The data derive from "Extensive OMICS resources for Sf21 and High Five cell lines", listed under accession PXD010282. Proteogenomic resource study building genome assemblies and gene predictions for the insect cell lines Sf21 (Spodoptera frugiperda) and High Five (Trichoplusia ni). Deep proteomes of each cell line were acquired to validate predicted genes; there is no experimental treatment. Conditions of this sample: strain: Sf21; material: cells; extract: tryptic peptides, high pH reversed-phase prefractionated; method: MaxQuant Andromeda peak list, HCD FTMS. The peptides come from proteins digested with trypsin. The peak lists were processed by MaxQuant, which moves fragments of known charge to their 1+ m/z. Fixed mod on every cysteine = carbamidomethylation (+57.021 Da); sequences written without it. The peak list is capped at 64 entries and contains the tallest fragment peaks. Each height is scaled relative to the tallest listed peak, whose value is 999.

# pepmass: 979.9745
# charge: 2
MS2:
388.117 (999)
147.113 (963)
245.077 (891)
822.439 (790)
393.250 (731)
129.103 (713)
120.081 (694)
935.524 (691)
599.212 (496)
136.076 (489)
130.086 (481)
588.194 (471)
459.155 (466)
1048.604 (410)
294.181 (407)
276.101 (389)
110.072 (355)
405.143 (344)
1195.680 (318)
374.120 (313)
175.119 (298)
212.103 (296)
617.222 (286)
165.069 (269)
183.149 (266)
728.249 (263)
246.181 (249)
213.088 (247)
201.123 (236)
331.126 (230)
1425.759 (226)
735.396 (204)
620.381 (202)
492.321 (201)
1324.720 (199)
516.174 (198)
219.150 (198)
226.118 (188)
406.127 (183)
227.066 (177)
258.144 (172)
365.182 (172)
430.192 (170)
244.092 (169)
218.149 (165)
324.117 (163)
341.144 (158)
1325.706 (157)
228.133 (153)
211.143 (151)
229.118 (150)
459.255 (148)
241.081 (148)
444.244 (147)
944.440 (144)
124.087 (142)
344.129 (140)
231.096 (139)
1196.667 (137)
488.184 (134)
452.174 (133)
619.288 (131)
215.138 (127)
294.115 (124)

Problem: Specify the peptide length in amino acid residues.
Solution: Residue count: 16.

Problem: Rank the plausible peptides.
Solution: EEM[Oxidation]QTEFLLSDQVFVK - very high, 99%

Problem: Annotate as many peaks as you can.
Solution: 120.081 is F immonium | 129.103 is y1-H2O+ | 130.086 is y1-NH3+ | 147.113 is y1+ | 201.123 is int. LS | 228.133 is int. QV | 231.096 is a2+ | 241.081 is b2-H2O+ | 244.092 is int. DQ | 246.181 is y2+ | 276.101 is int. M[Oxidation]Q | 331.126 is int. SDQ | 388.117 is b3-H2O+ | 393.250 is y3+ | 405.143 is int. EM[Oxidation]Q | 406.127 is b3+ | 430.192 is int. SDQV | 459.255 is y8-H2O++ | 492.321 is y4+ | 516.174 is b4-H2O+ | 617.222 is b5-H2O+ | 620.381 is y5+ | 735.396 is y6+ | 822.439 is y7+ | 935.524 is y8+ | 1048.604 is y9+ | 1195.680 is y10+ | 1324.720 is y11+ | 1425.759 is y12+

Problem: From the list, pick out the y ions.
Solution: y1, y2, y3, y4, y5, y6, y7, y8, y9, y10, y11 and y12.

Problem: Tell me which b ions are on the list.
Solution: b3.

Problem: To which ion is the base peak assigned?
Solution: The peak at m/z 388.117 is the ion b3-H2O+, which here means the first 3 residues (EEM), charge 1+ after loss of water.

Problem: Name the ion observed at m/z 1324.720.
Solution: m/z 1324.720 is due to y11+, that is, the last 11 residues (EFLLSDQVFVK), charge 1+.